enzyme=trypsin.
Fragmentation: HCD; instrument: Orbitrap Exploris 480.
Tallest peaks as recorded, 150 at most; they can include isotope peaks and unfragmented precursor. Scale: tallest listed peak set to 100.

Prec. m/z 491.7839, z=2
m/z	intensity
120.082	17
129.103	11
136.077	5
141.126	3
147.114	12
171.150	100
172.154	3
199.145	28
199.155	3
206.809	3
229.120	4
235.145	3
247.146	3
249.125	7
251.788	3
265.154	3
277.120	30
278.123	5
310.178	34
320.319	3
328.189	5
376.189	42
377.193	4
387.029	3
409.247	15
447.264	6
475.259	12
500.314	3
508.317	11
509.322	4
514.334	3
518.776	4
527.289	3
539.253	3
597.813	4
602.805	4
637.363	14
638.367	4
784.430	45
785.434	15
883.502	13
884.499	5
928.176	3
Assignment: VVFEVVYK
Reliability: 0.99
Precursor mass error: -0.3 ppm | Explained intensity: 90% | Backbone bonds with an ion: 7 of 7 | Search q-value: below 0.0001
Labelled peaks: 120.082 (imm F); 129.103 (y1-18); 136.077 (imm Y); 147.114 (y1); 171.150 (a2); 172.154 (a2 iso1); 199.145 (b2); 229.120 (internal EV); 247.146 (internal VF); 249.125 (internal FE-28); 277.120 (internal FE); 278.123 (internal FE iso1); 310.178 (y2); 328.189 (internal EVV); 376.189 (internal VFE); 377.193 (internal VFE iso1); 409.247 (y3); 447.264 (a4); 475.259 (b4); 508.317 (y4); 509.322 (y4 iso1); 637.363 (y5); 638.367 (y5 iso1); 784.430 (y6); 785.434 (y6 iso1); 883.502 (y7); 884.499 (y7 iso1)